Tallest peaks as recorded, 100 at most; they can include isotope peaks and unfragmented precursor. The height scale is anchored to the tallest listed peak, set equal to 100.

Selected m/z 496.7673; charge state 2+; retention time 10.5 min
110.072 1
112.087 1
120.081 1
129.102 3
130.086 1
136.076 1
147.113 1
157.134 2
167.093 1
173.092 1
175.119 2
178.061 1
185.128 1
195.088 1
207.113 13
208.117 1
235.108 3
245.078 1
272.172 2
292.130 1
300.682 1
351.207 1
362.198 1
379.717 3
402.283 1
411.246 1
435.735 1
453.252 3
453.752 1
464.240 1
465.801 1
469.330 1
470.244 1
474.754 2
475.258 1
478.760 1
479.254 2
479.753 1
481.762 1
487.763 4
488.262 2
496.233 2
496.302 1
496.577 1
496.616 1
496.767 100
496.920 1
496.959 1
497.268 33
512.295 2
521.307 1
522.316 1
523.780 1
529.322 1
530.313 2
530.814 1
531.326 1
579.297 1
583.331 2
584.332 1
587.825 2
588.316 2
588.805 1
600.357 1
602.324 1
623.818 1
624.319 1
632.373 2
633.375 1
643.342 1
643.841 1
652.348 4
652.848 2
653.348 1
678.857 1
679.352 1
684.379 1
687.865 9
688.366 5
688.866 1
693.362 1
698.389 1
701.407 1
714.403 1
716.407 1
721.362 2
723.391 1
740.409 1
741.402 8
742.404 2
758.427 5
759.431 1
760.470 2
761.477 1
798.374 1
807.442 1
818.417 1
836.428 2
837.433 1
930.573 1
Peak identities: 175.12 -> y1 +R, 272.17 -> y2 +P, 529.32 -> y4 +TR, 600.36 -> y5 +A, 300.68 -> y5^2, 701.41 -> y6 +T, 351.21 -> y6^2, 758.43 -> y7 +G, 379.72 -> y7^2, 453.25 -> y8^2 +F, 235.11 -> b2 +SF, 292.13 -> b3 +G, 721.36 -> b7, 818.42 -> b8 +P, 411.25 -> y3-17, 512.30 -> y4-17, 583.33 -> y5-17, 684.38 -> y6-17, 741.40 -> y7-17, 207.11 -> a2, 487.76 -> precursor-18^2, 496.77 -> precursor^2, 173.09 -> int. TA, 112.09 -> immonium R-17, 120.08 -> immonium F, 208.12 -> a2 M+1, 453.75 -> y8^2 M+1, 488.26 -> precursor-18^2 M+1, 497.27 -> precursor^2 M+1, 584.33 -> y5-17 M+1, 742.40 -> y7-17 M+1, 759.43 -> y7 M+1
Peptide: SFGTATRPR
Posterior probability: 0.99
Other contenders: none
Chemical formula: C42H69N15O13
Calculated monoisotopic mass: 991.5199 Da
Error: +0.1 ppm
Share of listed intensity explained: 72%
Bonds covered: 7 of 8
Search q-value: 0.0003
Neutral mass: 991.520 Da

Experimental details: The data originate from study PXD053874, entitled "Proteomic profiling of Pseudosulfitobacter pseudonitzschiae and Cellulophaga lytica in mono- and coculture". The study's record names Cellulophaga lytica and Pseudosulfitobacter pseudonitzschiae. The study examines how coculture on agar affects the proteomes of the marine bacteria Pseudosulfitobacter pseudonitzschiae SW and Cellulophaga lytica PlyA2, which interact through microbial hitchhiking. Monocultures of each strain and cocultures were grown on rich marine agar, with four biological replicate plates per condition, and analysed by label-free shotgun proteomics. The sample: material: cells from agar colonies; medium: RMAR agar (1.2% agar). The proteins were cleaved with trypsin. Instrument: Orbitrap Exploris 480; fragmentation: HCD.